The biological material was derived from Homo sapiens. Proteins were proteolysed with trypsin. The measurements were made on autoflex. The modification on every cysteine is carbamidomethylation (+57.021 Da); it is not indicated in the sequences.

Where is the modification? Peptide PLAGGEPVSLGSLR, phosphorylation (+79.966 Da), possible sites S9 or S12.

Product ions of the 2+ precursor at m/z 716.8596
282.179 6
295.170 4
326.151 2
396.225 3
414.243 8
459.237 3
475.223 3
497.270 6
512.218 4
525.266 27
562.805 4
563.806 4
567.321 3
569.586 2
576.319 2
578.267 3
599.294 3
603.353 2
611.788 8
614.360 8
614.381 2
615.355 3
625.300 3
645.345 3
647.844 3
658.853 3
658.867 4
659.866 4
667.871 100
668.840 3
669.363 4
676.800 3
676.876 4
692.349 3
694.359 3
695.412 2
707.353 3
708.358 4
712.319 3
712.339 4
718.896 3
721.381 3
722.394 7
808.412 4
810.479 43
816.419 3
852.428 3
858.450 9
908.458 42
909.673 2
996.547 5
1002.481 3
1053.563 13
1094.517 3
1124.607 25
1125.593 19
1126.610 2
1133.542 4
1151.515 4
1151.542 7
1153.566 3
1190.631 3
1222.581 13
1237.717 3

Site: S12. Peptide: PLAGGEPVSLGS(+79.97)LR. y4 at 512.218, y5 at 625.300 and b9 at 808.412 can be matched with the modification on S12, but not with it on S9.

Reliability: very high, 99%
Peaks accounted for: b3 = 282.179, b5 = 396.225, y4-H3PO4 = 414.243, a6 = 497.270, y4 = 512.218, b6 = 525.266, y12-H3PO4²⁺ = 562.805, y12²⁺ = 611.788, y6-H3PO4 = 614.360, y5 = 625.300, precursor-H3PO4²⁺ = 667.871, precursor-NH3²⁺ = 708.358, y6 = 712.339, b8 = 721.381, b9 = 808.412, y8-H3PO4 = 810.479, y8 = 908.458, y10-H3PO4 = 996.547, y11-H3PO4 = 1053.563, y10 = 1094.517, y12-H3PO4 = 1124.607, y11-H2O = 1133.542, y11 = 1151.542, y12 = 1222.581